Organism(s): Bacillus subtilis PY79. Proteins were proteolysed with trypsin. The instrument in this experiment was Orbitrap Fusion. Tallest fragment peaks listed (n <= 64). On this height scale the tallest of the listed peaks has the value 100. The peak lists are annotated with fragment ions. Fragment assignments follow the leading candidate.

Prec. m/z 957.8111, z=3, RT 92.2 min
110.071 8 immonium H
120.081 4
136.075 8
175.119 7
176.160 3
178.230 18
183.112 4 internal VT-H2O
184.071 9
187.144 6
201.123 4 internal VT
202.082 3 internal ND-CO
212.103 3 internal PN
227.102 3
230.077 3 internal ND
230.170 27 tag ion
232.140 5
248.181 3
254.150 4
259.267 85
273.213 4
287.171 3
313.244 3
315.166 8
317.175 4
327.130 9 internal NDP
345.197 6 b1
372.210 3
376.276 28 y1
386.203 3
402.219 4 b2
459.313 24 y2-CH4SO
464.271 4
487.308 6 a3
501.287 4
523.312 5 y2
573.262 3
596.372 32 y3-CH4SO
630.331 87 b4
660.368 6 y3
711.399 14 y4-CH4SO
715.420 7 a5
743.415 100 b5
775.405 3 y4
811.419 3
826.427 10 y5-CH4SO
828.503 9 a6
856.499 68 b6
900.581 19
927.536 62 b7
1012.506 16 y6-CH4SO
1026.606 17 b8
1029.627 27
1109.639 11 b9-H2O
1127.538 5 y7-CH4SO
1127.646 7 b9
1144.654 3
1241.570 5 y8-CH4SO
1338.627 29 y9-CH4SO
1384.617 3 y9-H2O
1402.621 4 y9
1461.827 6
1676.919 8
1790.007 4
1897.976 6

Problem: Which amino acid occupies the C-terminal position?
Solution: Residue: lysine (K).

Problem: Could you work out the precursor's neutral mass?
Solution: 2870.411 Da, obtained as 3 × (m/z − 1.00728).

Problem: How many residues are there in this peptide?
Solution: The peptide has 21 residues.

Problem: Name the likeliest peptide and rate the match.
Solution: [TMT6plex]-DGIDLIAVTINDPNDWDDHM[Oxidation]K[TMT6plex] (prob. 99%)

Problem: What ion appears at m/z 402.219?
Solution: Ion b2 is the peak at m/z 402.219: the first 2 residues (DG), charge 1+.

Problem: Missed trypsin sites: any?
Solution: There are none.

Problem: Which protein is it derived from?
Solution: D-alanyl-D-alanine carboxypeptidase DacB (dacB, P35150), residues 238 to 258.